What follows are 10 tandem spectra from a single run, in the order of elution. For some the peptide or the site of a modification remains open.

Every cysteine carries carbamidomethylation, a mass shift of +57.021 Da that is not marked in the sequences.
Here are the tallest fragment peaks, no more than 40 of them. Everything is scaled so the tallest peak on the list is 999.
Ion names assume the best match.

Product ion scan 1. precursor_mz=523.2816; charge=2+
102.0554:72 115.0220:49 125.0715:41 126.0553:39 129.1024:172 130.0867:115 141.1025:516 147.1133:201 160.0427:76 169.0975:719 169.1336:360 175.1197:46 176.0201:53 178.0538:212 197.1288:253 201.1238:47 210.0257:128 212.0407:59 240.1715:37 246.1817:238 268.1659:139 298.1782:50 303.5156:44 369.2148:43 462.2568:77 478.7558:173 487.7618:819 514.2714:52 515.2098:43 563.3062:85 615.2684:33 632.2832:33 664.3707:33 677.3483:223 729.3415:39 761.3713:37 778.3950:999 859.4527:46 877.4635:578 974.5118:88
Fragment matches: y1 (147.11) | y2 (246.18) | y4 (462.26) | y5 (563.31) | y6 (677.35) | y7 (778.40) | y8 (877.46) | y9 (974.51) | y9²⁺ (487.76) | b2 (169.10) | b3 (268.17) | b4 (369.21) | y1-H2O (129.10) | y1-NH3 (130.09) | y7-NH3 (761.37) | y8-H2O (859.45) | y9-H2O²⁺ (478.76) | a2 (141.10) | a3 (240.17) | precursor-H2O²⁺ (514.27) | PV-CO internal (169.13) | PV internal (197.13) | VT internal (201.12) | PVT internal (298.18) | immonium E (102.06)
Putative peptide: APVTNTSEVK 0.99
Mods: none | Chemical formula: C44H76N12O17 | Share of listed intensity explained: 87% | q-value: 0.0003 | Protein: ABC transporter substrate-binding protein (KB449_26775, A0ABT6TNZ4)

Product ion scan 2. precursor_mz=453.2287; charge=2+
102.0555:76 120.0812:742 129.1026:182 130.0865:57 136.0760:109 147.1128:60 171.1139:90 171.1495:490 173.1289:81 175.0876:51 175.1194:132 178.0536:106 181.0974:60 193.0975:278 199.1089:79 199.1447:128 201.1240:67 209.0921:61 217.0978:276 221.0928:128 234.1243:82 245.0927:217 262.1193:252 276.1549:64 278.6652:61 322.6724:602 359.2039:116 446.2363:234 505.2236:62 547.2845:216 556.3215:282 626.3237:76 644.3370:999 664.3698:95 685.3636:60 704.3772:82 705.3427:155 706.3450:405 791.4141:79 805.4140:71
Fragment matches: y1 (175.12) | y3 (359.20) | y4 (446.24) | y5 (547.28) | y6 (644.34) | y6²⁺ (322.67) | b2 (262.12) | y6-H2O (626.32) | b2-NH3 (245.09) | a2 (234.12) | PT-CO internal (171.11) | PT-H2O internal (181.10) | PT internal (199.11) | immonium F (120.08)
Putative peptide: FNPTSPSR 0.99
Mods: none | Chemical formula: C39H60N12O13 | Share of listed intensity explained: 52% | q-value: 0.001 | Protein: Large ribosomal subunit protein uL2 (rplB, A0ABT6T984)

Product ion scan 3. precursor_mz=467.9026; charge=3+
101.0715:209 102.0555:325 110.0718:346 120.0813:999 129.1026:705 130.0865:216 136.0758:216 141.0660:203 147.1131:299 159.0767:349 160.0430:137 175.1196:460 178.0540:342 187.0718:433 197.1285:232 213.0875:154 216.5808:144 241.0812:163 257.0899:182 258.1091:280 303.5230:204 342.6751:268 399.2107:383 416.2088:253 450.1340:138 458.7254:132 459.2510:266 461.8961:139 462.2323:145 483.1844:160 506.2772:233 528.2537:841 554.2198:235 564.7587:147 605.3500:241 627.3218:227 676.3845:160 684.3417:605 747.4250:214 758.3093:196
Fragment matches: y1 (147.11) | b6 (684.34) | y1-H2O (129.10) | y1-NH3 (130.09) | a1 (101.07) | precursor-H2O³⁺ (461.90) | precursor-NH3³⁺ (462.23) | immonium E (102.06)
Putative peptide: QIANWANGREDK 0.60

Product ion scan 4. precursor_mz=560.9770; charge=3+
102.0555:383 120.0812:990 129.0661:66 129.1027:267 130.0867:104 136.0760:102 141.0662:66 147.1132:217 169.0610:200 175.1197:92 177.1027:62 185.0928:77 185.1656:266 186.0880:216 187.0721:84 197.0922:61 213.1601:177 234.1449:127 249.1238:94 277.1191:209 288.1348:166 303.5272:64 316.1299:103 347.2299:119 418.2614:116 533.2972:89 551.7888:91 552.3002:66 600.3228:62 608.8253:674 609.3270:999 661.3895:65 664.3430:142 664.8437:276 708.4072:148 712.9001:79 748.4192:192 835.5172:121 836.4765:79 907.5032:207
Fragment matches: y1 (147.11) | y12²⁺ (712.90) | y13²⁺ (748.42) | b2 (186.09) | y1-H2O (129.10) | y1-NH3 (130.09) | b2-NH3 (169.06)
Putative peptide: GQASDIKIHADWIVK 0.60

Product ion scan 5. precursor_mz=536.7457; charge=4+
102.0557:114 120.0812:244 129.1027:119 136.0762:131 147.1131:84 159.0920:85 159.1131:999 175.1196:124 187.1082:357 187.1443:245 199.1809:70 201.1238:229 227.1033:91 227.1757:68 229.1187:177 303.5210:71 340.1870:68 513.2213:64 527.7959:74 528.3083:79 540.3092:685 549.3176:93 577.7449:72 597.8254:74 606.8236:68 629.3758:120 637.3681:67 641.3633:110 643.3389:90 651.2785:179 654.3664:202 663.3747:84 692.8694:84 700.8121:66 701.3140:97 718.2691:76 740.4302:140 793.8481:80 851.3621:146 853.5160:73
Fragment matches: y1 (175.12) | y5 (718.27) | y8²⁺ (513.22) | y9²⁺ (577.74) | y10²⁺ (651.28) | y11²⁺ (700.81) | y14²⁺ (851.36) | b2 (229.12) | a2 (201.12) | immonium E (102.06) | immonium F (120.08) | y11²⁺ iso1 (701.31)
Putative peptide: VETLEGDVFEGHLMHCDR 0.90
Mods: only the fixed ones | Chemical formula: C90H138N26O31S2 | Share of listed intensity explained: 26% | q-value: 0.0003 | Protein: DUF2642 domain-containing protein (KB449_29935, A0ABT6TS87)

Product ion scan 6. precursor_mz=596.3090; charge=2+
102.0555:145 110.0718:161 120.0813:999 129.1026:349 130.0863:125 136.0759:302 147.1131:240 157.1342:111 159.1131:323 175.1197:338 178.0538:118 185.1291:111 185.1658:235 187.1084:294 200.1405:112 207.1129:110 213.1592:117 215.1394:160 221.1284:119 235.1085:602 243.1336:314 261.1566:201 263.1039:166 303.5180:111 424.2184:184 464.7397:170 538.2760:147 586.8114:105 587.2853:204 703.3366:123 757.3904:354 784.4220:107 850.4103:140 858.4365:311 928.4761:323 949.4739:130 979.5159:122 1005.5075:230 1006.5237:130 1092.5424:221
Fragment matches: y1 (175.12) | y6 (703.34) | y7 (850.41) | y8 (949.47) | b2 (243.13) | a2 (215.14) | immonium E (102.06) | immonium F (120.08)
Putative peptide: IEVFLADDNR 0.90
Mods: none | Chemical formula: C52H82N14O18 | Share of listed intensity explained: 26% | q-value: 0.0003

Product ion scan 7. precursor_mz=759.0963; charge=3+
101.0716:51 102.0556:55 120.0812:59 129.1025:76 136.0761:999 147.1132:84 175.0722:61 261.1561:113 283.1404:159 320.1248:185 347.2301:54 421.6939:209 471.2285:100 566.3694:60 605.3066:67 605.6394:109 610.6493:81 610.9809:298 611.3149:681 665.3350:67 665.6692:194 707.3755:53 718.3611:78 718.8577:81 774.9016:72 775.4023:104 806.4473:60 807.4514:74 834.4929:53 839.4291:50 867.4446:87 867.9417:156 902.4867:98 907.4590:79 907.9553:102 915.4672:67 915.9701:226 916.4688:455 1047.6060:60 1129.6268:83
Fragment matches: y1 (147.11) | y3 (347.23) | y8 (902.49) | y10 (1129.63) | b5 (566.37) | b8 (834.49) | b10 (1047.61) | y1-H2O (129.10) | immonium Q (101.07)
Putative peptide: KPIQVPNGVNVNLDNNVITVK 0.90
Mods: none | Chemical formula: C100H171N29O31 | Share of listed intensity explained: 11% | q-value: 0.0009 | Protein: Large ribosomal subunit protein uL6 (rplF, A0ABT6TAR1)

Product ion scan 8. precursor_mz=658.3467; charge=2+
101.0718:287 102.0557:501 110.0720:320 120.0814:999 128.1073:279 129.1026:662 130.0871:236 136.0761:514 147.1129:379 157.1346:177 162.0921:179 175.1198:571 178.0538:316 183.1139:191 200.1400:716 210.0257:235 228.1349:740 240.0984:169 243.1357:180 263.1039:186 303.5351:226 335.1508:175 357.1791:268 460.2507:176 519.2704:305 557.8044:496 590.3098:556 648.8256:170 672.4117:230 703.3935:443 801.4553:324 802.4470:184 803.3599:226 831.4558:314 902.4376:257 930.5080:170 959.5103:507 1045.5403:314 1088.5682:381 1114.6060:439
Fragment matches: y1 (175.12) | y2 (335.15) | y4 (519.27) | y5 (590.31) | y6 (703.39) | y7 (831.46) | y8 (959.51) | y9 (1088.57) | b2 (228.13) | b3 (357.18) | a2 (200.14) | immonium Q (101.07) | immonium E (102.06)
Putative peptide: NLEQQLAAICR 0.99
Mods: only the fixed ones | Chemical formula: C54H94N18O18S | Share of listed intensity explained: 41% | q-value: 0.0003 | Protein: Lon protease (lon, A0ABT6TDE1)

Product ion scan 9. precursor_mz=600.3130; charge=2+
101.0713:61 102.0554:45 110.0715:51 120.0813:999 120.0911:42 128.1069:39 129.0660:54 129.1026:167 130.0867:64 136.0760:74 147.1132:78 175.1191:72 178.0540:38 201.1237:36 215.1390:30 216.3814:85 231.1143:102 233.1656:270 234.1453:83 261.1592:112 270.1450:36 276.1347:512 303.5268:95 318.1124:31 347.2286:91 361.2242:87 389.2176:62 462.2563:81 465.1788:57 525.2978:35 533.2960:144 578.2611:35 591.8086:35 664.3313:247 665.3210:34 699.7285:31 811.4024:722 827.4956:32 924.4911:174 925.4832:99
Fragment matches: y1 (147.11) | y2 (234.15) | y3 (347.23) | y4 (462.26) | y5 (533.30) | y6 (664.33) | y7 (811.40) | y8 (924.49) | b2 (129.07) | b3 (276.13) | b4 (389.22) | y1-H2O (129.10) | y1-NH3 (130.09) | a2 (101.07) | a4 (361.22) | LS internal (201.12) | FI-CO internal (233.17) | FI internal (261.16) | MAD internal (318.11) | FMAD internal (465.18) | immonium F (120.08)
Putative peptide: GAFIFMADLSK 0.99
Mods: none | Chemical formula: C56H86N12O15S | Share of listed intensity explained: 80% | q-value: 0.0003

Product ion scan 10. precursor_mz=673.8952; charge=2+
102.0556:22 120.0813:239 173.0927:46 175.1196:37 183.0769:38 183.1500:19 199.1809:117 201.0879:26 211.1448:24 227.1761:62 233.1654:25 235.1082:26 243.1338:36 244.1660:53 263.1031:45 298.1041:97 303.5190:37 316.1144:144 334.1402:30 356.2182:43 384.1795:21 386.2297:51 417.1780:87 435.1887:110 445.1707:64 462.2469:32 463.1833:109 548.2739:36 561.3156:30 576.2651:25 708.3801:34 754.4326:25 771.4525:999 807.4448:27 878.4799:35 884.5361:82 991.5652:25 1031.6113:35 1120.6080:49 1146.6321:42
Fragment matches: y2 (244.17) | y6 (708.38) | y7 (807.44) | y8 (878.48) | y9 (991.57) | y10 (1120.61) | b2 (227.18) | b3 (356.22) | a2 (199.18) | immonium E (102.06)
Putative peptide: IIELAVYGMLPK 0.90
Mods: none | Chemical formula: C64H107N13O16S | Share of listed intensity explained: 15% | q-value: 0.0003

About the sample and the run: The origin of the sample is Cohnella sp. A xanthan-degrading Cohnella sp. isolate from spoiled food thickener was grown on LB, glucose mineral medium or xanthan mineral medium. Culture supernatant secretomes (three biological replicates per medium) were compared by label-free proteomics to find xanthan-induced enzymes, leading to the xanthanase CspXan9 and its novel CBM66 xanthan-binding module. Sample details: strain: 56 VKM B-36720; genome: JAZDQE000000000; material: culture supernatant (secretome); extract: in-gel tryptic digest. Digestion of the proteins employed trypsin. Spectra were recorded on Q Exactive HF using HCD fragmentation.